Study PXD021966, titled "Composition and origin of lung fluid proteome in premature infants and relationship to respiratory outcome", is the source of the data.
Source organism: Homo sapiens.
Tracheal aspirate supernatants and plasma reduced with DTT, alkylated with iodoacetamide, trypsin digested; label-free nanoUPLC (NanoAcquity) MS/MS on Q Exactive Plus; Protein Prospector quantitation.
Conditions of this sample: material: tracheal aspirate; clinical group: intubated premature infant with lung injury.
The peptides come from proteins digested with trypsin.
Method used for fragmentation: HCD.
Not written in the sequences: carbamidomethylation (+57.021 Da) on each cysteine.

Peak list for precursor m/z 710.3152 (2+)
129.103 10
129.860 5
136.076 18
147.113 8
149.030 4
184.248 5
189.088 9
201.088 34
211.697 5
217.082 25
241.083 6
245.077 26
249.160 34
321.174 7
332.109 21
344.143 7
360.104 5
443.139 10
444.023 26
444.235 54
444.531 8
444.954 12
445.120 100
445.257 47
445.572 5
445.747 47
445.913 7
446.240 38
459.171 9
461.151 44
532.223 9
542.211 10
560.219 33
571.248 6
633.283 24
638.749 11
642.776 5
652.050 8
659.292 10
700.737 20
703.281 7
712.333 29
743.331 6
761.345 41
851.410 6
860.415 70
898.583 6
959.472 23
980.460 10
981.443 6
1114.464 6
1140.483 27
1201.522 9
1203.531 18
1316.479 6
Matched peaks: 189.088 -> a_2, 201.088 -> y_2-H2O, 217.082 -> b_2, 332.109 -> b_3, 344.143 -> int DEV, 360.104 -> int DDE, 443.139 -> b_4-H2O, 459.171 -> y_4-H2O, 461.151 -> b_4, 532.223 -> a_5, 542.211 -> b_5-H2O, 560.219 -> b_5, 633.283 -> y_5, 659.292 -> b_6, 743.331 -> y_6-H2O, 761.345 -> y_6, 860.415 -> y_7, 959.472 -> y_8, 1201.522 -> b_10, 1203.531 -> y_10
Best match: TDDEVVQREEEA, confident, 99%
Precursor error: -0.2 ppm
From protein: Endoplasmin (HSP90B1, P14625)
Location: 44-55
Protein's organism: Homo sapiens
Measured neutral mass: 1418.616 Da